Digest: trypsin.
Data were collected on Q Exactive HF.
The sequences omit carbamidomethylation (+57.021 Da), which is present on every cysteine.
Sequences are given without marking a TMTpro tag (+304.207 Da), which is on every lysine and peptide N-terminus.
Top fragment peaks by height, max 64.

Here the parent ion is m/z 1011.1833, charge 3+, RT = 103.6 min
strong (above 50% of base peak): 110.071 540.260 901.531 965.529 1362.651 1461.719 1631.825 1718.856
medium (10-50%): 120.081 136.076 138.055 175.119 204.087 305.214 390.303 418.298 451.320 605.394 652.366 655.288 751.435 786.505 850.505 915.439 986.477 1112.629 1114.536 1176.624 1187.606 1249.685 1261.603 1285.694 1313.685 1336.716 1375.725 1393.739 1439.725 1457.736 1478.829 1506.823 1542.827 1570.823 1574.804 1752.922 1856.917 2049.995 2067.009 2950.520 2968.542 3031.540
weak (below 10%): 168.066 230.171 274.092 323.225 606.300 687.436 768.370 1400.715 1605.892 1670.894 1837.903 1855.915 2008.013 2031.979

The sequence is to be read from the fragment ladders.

The precursor is at m/z 1011.1833, its charge is 3+, and its neutral mass is 3030.528 Da.

y series, C-terminal residue first, counted from water plus a proton (19.018):
y1 175.119: +156.101 = R
y 540.260: +365.141 = a stretch of undetermined residues
y 655.288: +115.028 = D
y 768.370: +113.082 = L/I
y 915.439: +147.069 = F
y 986.477: +71.038 = A
y 1114.536: +128.059 = Q
y 1261.603: +147.067 = F
y 1362.651: +101.048 = T
y 1461.719: +99.068 = V
y 1574.804: +113.085 = L/I
y 1631.825: +57.021 = G
y 1718.856: +87.031 = S
y 1855.915: +137.059 = H
y 2067.009: +211.094 = a gap consistent with N + P
Step from the last y ion to MH+: 964.53 = a stretch of undetermined residues

b series, N-terminal end first, starting from the mass of a proton (1.007):
b1 418.298: +417.291 = L/I with the terminal +304.21
b3 652.366: +234.068 = a gap consistent with M(+15.99) + S
b4 751.435: +99.069 = V
b5 850.505: +99.070 = V
b6 965.529: +115.024 = D
b8 1176.624: +211.095 = a gap consistent with N + P
b9 1313.685: +137.061 = H
b10 1400.715: +87.030 = S
b11 1457.736: +57.021 = G
b12 1570.823: +113.087 = L/I

That gives L<234.068>VVD<211.095>HSGLVTFQAFLD<365.141>R; these steps do not settle the rest. Leu and Ile weigh the same, so both are written L.

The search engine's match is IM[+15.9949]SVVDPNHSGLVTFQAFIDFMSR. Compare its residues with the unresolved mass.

234.068: M[+15.9949]S, 234.067 by calculation
211.095: PN, 211.096 by calculation
365.141: FMS, 365.141 by calculation
Whole peptide: calculated 3030.527 Da, measured 3030.528.

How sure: 0.99
Ions assigned:
1362.651,y11
901.531,b6-CH4SO
965.529,b6
1461.719,y12
1631.825,y14
1718.856,y15
110.071,Imm-H
540.260,y4
1261.603,y10
986.477,y8
2067.009,y18
418.298,b1
1570.823,b12
1114.536,y9
120.081,Imm-F
2049.995,y18-NH3
390.303,a1
1176.624,b8
1439.725,b11-H2O
1457.736,b11
1393.739,b11-CH4SO
915.439,y7
751.435,b4
1112.629,b8-CH4SO
175.119,y1
655.288,y5
850.505,b5
1542.827,a12
1574.804,y13
1506.823,b12-CH4SO
1313.685,b9
1285.694,a9
305.214,cleaved tag
1752.922,b14-H2O
1336.716,b10-CH4SO
3031.540,precursor
1249.685,b9-CH4SO
786.505,b5-CH4SO
652.366,b3
1855.915,y16
1837.903,y16-H2O
687.436,b4-CH4SO
606.300,PNHSGL internal
768.370,y6
1400.715,b10
1605.892,b13-CH4SO